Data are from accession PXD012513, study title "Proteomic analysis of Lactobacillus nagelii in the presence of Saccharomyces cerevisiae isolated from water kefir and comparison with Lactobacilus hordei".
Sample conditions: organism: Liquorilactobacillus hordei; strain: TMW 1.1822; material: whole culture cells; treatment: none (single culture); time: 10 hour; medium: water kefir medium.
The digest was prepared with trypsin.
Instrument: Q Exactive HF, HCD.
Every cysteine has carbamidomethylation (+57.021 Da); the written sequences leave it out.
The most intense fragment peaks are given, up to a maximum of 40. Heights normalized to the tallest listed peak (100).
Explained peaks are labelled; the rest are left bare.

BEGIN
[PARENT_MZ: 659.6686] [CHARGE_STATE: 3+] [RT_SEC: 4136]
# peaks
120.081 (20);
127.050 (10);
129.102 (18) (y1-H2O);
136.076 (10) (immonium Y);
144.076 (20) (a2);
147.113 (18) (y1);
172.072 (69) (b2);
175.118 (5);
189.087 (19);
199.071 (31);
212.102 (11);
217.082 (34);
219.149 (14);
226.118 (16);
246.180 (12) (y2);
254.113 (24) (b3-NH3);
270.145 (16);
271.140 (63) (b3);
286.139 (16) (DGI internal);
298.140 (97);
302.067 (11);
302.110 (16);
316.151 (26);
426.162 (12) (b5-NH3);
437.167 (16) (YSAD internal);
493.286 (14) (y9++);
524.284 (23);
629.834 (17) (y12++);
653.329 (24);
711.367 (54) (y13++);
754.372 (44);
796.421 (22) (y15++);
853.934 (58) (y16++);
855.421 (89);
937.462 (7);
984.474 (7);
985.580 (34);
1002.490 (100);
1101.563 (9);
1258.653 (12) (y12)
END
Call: NGVDGIYSADPLKDQSAVK
Conf.: 90%
Mods: none | Elemental formula: C85H137N23O31 | Calculated mass: 1975.9851 Da | Mass error: -0.6 ppm | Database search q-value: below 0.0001 | Protein: Uridylate kinase (pyrH, A0A3Q8CDF1) | Location: 163-181